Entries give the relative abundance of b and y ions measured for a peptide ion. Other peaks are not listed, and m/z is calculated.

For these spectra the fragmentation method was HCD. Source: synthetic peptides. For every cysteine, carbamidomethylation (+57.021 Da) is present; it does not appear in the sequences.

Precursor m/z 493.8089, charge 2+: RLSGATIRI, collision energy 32
-----
132.102 -> I=14 [y1]
270.192 -> I=5 [b2]
288.203 -> I=7 [y2]
293.669 -> I=3 [b6^2]
350.211 -> I=1 [b7^2]
357.224 -> I=6 [b3]
401.287 -> I=4 [y3]
428.262 -> I=100 [b8^2]
502.335 -> I=3 [y4]
573.372 -> I=4 [y5]
586.331 -> I=73 [b6]
630.393 -> I=10 [y6]
699.415 -> I=47 [b7]
717.425 -> I=60 [y7]
830.509 -> I=34 [y8]
-----

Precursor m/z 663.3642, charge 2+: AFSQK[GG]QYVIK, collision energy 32
-----
147.113 -> I=79 [y1]
219.113 -> I=56 [b2]
260.197 -> I=67 [y2]
306.145 -> I=10 [b3]
359.265 -> I=29 [y3]
434.203 -> I=3 [b4]
446.766 -> I=4 [y6^2]
510.795 -> I=8 [y7^2]
522.329 -> I=38 [y4]
554.311 -> I=47 [y8^2]
627.846 -> I=18 [y9^2]
650.387 -> I=51 [y5]
676.341 -> I=11 [b5]
804.400 -> I=7 [b6]
892.525 -> I=84 [y6]
967.463 -> I=11 [b7]
1020.584 -> I=20 [y7]
1066.532 -> I=12 [b8]
1107.616 -> I=100 [y8]
1179.616 -> I=6 [b9]
-----

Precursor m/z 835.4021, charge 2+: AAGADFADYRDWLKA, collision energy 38
-----
136.074 -> I=8 [imm Y]
143.081 -> I=53 [b2]
200.103 -> I=100 [b3]
218.150 -> I=64 [y2]
271.140 -> I=10 [b4]
331.234 -> I=4 [y3]
386.167 -> I=15 [b5]
517.313 -> I=5 [y4]
533.235 -> I=3 [b6]
788.441 -> I=7 [y6]
951.505 -> I=79 [y7]
1066.532 -> I=25 [y8]
1137.569 -> I=25 [y9]
1153.491 -> I=33 [b11]
1284.637 -> I=24 [y10]
1339.570 -> I=14 [b12]
1399.664 -> I=23 [y11]
1470.701 -> I=4 [y12]
-----

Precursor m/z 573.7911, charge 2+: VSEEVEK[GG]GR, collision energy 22
-----
187.108 -> I=30 [b2]
232.140 -> I=32 [y2]
445.193 -> I=48 [b4]
474.278 -> I=27 [y3]
480.741 -> I=62 [y7^2]
524.257 -> I=100 [y8^2]
544.261 -> I=26 [b5]
603.321 -> I=87 [y4]
673.304 -> I=17 [b6]
702.389 -> I=56 [y5]
831.432 -> I=41 [y6]
915.442 -> I=32 [b7]
960.474 -> I=39 [y7]
1047.506 -> I=24 [y8]
-----

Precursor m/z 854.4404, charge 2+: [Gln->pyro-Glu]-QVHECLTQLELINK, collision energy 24
-----
147.113 -> I=15 [y1]
261.156 -> I=100 [y2]
348.167 -> I=48 [b3]
374.240 -> I=43 [y3]
477.209 -> I=48 [b4]
487.324 -> I=41 [y4]
490.219 -> I=1 [b8^2]
546.761 -> I=10 [b9^2]
611.282 -> I=23 [b10^2]
616.366 -> I=26 [y5]
637.240 -> I=29 [b5]
667.824 -> I=11 [b11^2]
724.366 -> I=5 [b12^2]
729.451 -> I=19 [y6]
749.390 -> I=61 [y12^2]
750.324 -> I=33 [b6]
851.372 -> I=18 [b7]
857.509 -> I=17 [y7]
958.557 -> I=39 [y8]
979.430 -> I=24 [b8]
1071.641 -> I=16 [y9]
1092.514 -> I=26 [b9]
1221.557 -> I=46 [b10]
1231.672 -> I=33 [y10]
1334.641 -> I=39 [b11]
1360.714 -> I=22 [y11]
1447.725 -> I=33 [b12]
1561.768 -> I=6 [b13]
-----

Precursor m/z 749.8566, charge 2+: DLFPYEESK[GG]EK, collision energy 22
-----
147.113 -> I=1 [y1]
229.118 -> I=26 [b2]
376.187 -> I=17 [b3]
473.239 -> I=2 [b4]
562.267 -> I=100 [y8^2]
605.325 -> I=3 [y4]
635.801 -> I=54 [y9^2]
636.303 -> I=20 [b5]
692.343 -> I=1 [y10^2]
734.368 -> I=4 [y5]
765.345 -> I=1 [b6]
863.411 -> I=4 [y6]
1026.474 -> I=5 [y7]
1123.527 -> I=63 [y8]
1270.595 -> I=3 [y9]
-----

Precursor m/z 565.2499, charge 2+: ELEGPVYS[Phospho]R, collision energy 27
-----
175.119 -> I=15 [y1]
243.134 -> I=57 [b2]
342.117 -> I=22 [y2]
351.155 -> I=30 [y5^2]
372.177 -> I=13 [b3]
379.665 -> I=22 [y6^2]
429.198 -> I=3 [b4]
444.187 -> I=8 [y7^2]
505.181 -> I=36 [y3]
604.249 -> I=11 [y4]
701.302 -> I=59 [y5]
758.323 -> I=100 [y6]
887.366 -> I=39 [y7]
-----

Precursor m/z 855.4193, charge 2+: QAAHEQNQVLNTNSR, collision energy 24
-----
591.284 -> I=40 [y5]
704.369 -> I=40 [y6]
720.353 -> I=100 [y12^2]
755.871 -> I=60 [y13^2]
1045.538 -> I=20 [y9]
1173.597 -> I=40 [y10]
1302.640 -> I=40 [y11]
-----

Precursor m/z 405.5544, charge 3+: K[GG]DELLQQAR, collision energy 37
-----
175.119 -> I=48 [y1]
246.156 -> I=31 [y2]
358.172 -> I=26 [b2]
374.215 -> I=59 [y3]
485.254 -> I=58 [b7^2]
487.215 -> I=42 [b3]
502.273 -> I=100 [y4]
600.299 -> I=26 [b4]
615.357 -> I=38 [y5]
713.383 -> I=2 [b5]
728.441 -> I=4 [y6]
857.484 -> I=2 [y7]
972.511 -> I=1 [y8]
-----